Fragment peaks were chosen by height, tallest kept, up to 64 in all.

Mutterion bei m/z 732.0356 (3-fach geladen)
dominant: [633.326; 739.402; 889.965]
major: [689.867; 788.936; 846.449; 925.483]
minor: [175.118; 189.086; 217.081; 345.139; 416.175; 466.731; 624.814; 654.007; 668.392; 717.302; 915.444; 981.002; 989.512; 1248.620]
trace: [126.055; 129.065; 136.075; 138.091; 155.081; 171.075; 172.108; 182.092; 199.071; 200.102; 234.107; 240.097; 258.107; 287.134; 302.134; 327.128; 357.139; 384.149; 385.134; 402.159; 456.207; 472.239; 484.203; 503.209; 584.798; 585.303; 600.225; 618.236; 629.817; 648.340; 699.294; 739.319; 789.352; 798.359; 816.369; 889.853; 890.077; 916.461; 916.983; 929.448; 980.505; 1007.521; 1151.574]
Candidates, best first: {"SEQASDVVLPPRPQWSQNR": "99%"}
Mods: none; Formula: C94H148N30O31; Theoretical neutral mass: 2193.0927 Da; Precursor mass error: -3.5 ppm; Matched intensity: 85%; Bonds covered: 11 of 18; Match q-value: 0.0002; From protein: Transcription termination factor FttA (fttA, A0A060HNU8); Organism: Nitrososphaera viennensis
Ions assigned: [(633.33, "y10²⁺"), (889.97, "y15²⁺"), (739.40, "y12²⁺"), (925.48, "y16²⁺"), (788.94, "y13²⁺"), (689.87, "y11²⁺"), (846.45, "y14²⁺"), (989.51, "y17²⁺"), (189.09, "a2"), (217.08, "b2"), (345.14, "b3"), (981.00, "y17-NH3²⁺"), (624.81, "y10-NH3²⁺"), (416.18, "b4"), (1248.62, "y10-NH3"), (175.12, "y1"), (915.44, "y7"), (717.30, "b7"), (816.37, "b8"), (980.51, "y17-H2O²⁺"), (240.10, "internal-EQ-H2O"), (258.11, "internal-EQ"), (200.10, "internal-QA"), (600.23, "b6-H2O"), (172.11, "internal-QA-CO"), (929.45, "b9"), (699.29, "b7-H2O"), (402.16, "internal-QASD"), (584.80, "y9²⁺"), (287.13, "internal-QAS"), (327.13, "b3-H2O"), (302.13, "internal-SDV"), (798.36, "b8-H2O"), (1151.57, "y9-NH3"), (199.07, "b2-H2O"), (618.24, "b6"), (503.21, "b5")]

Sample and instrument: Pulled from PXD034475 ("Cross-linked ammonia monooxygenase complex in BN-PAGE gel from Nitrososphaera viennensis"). Organism: Nitrososphaera viennensis EN76. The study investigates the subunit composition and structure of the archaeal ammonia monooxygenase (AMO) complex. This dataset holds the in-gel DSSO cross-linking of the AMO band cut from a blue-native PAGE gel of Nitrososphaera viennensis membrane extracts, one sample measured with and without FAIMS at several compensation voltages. Recorded for this sample: strain: EN76; material: membrane protein complex (ammonia monooxygenase band); treatment: DSSO cross-linking; medium: freshwater medium with ammonium chloride and pyruvate, continuous culture; extract: DDM membrane extract, BN-PAGE band 7. The enzyme used for digestion was trypsin. Instrument and fragmentation method: Q Exactive HF, HCD.